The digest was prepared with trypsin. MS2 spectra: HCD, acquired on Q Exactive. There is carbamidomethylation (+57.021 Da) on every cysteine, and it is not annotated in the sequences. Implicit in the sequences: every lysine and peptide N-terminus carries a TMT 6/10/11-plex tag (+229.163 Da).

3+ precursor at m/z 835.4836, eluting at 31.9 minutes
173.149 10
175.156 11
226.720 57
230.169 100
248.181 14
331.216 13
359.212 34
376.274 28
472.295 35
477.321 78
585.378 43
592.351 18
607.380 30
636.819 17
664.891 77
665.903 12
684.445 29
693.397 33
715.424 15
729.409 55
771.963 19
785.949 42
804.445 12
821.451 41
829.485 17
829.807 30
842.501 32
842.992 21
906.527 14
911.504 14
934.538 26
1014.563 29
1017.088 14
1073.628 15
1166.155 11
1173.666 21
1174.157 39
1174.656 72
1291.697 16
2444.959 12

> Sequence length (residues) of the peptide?
Residue count: 16.

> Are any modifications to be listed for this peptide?
No, nothing to report.

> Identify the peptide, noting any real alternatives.
* ELLVGKDDELLQTDTK | 0.99

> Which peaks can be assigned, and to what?
m/z 230.169: cleaved tag
m/z 331.216: a1
m/z 359.212: b1
m/z 376.274: y1
m/z 472.295: b2
m/z 477.321: y2
m/z 585.378: b3
m/z 592.351: y3
m/z 607.380: b7(2+)
m/z 664.891: b8(2+)
m/z 684.445: b4
m/z 693.397: y4
m/z 729.409: b9(2+)
m/z 785.949: b10(2+)
m/z 821.451: y5
m/z 829.485: precursor-H2O(3+)
m/z 829.807: precursor-NH3(3+)
m/z 842.501: b11(2+)
m/z 842.992: b11(2+) iso1
m/z 906.527: b12(2+)
m/z 934.538: y6
m/z 1014.563: b14(2+)
m/z 1017.088: y14(2+)
m/z 1073.628: y15(2+)
m/z 1291.697: y9

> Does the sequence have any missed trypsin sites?
1; cleavage was missed after K6.